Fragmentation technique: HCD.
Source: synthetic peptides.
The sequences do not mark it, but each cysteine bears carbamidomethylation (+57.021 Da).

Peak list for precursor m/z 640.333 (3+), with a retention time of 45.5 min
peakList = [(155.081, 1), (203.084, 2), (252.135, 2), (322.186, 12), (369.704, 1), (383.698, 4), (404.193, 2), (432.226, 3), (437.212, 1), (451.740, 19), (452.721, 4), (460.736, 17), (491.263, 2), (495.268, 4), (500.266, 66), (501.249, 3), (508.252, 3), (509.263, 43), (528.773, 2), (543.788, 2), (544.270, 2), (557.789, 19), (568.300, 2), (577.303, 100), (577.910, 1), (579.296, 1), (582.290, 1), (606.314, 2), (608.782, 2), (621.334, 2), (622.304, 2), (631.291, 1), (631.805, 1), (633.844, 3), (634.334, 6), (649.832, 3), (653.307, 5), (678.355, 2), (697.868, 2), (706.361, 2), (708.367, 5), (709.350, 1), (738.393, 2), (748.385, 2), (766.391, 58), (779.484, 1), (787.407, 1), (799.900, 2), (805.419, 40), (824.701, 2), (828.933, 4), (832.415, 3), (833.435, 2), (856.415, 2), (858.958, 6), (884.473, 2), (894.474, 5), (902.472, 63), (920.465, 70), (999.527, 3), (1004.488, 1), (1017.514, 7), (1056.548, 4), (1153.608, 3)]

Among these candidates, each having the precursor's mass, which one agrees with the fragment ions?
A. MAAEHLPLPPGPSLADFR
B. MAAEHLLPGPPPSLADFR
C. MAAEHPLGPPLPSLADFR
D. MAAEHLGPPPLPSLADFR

B. Matched b and y ions stand at 18 for A, 29 for B, 16 for C and 18 for D.

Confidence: firm
Annotated peaks: 322.186: y2, 437.212: y3, 508.252: y4, 621.334: y5, 708.367: y6, 805.419: y7, 902.472: y8, 451.740: y8^2, 999.527: y9, 500.266: y9^2, 1056.548: y10, 528.773: y10^2, 1153.608: y11, 577.303: y11^2, 633.844: y12^2, 858.958: y16^2, 894.474: y17^2, 203.084: b2, 653.307: b6, 766.391: b7, 383.698: b7^2, 432.226: b8^2, 920.465: b9, 460.736: b9^2, 1017.514: b10, 509.263: b10^2, 557.789: b11^2, 606.314: b12^2, 649.832: b13^2, 787.407: y7-18, 491.263: y9-18^2, 568.300: y11-18^2, 748.385: b7-18, 738.393: a7, 634.334: precursor-18^3, 155.081: internal-PG, 252.135: internal-PGP